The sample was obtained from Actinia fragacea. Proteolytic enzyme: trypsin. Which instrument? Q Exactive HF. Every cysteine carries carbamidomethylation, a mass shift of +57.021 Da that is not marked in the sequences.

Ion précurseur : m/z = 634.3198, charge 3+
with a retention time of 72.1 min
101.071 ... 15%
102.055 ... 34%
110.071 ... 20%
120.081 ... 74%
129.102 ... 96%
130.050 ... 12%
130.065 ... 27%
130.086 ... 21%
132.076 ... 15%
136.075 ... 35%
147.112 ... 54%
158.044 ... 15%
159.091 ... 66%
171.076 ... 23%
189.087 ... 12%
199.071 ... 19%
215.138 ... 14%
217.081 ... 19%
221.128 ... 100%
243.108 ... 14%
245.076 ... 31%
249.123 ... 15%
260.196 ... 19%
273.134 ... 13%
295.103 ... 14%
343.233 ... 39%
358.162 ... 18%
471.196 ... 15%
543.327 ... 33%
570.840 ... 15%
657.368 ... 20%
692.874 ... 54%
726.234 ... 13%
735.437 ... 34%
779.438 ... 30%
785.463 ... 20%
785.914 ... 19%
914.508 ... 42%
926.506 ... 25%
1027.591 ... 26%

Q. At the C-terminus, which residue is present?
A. Residue: lysine (K).

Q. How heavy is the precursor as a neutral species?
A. The value is 1899.938 Da, the product of (m/z − 1.00728) and 3.

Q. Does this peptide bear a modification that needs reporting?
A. No, nothing to report.

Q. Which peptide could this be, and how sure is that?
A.
1. ESNWDELIEKNPWLK - 99%

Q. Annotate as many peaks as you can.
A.
m/z 102.055: a1
m/z 129.102: y1-H2O
m/z 130.086: y1-NH3
m/z 147.112: y1
m/z 159.091: imm. W
m/z 189.087: a2
m/z 199.071: b2-H2O
m/z 217.081: b2
m/z 260.196: y2
m/z 358.162: int(DEL)
m/z 543.327: y4
m/z 570.840: y9 2+
m/z 657.368: y5
m/z 692.874: y11 2+
m/z 785.463: y6
m/z 785.914: y12 2+
m/z 914.508: y7
m/z 1027.591: y8

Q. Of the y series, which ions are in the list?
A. y1, y2, y4, y5, y6, y7, y8, y9, y11 and y12.